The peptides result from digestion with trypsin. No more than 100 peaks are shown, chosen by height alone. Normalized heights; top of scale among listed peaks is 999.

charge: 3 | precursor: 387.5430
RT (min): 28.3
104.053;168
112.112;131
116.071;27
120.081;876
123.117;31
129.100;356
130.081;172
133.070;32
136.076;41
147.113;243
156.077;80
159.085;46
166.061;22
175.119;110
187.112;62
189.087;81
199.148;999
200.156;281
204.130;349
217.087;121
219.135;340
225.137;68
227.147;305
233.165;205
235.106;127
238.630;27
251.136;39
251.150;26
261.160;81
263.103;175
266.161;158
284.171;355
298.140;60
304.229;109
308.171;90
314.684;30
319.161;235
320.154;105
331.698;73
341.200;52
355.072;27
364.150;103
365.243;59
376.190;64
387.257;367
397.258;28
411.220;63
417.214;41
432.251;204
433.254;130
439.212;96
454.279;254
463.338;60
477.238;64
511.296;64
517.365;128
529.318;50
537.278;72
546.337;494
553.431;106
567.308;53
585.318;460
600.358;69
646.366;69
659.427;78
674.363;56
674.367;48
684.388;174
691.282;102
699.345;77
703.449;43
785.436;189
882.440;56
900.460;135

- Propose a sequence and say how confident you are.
  IFDTVMGIHK
Estimated confidence: near certain, 99%

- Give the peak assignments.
  immonium M 104.05 | immonium F 120.08 | y1 147.11 | a2 233.17 | b2 261.16 | y2-H2O 266.16 | y2 284.17 | int. GIH 308.17 | int. FDT 364.15 | b3 376.19 | y3 397.26 | int. MGIH 439.21 | y4 454.28 | b4 477.24 | y5 585.32 | y6 684.39 | y7 785.44 | y8-H2O 882.44 | y8 900.46

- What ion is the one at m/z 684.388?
  The peak at m/z 684.388 belongs to y6, i.e. the last 6 residues (VMGIHK), charge 1+.

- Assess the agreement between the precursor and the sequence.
  The error is +1.0 ppm relative to the theoretical m/z of 387.5426.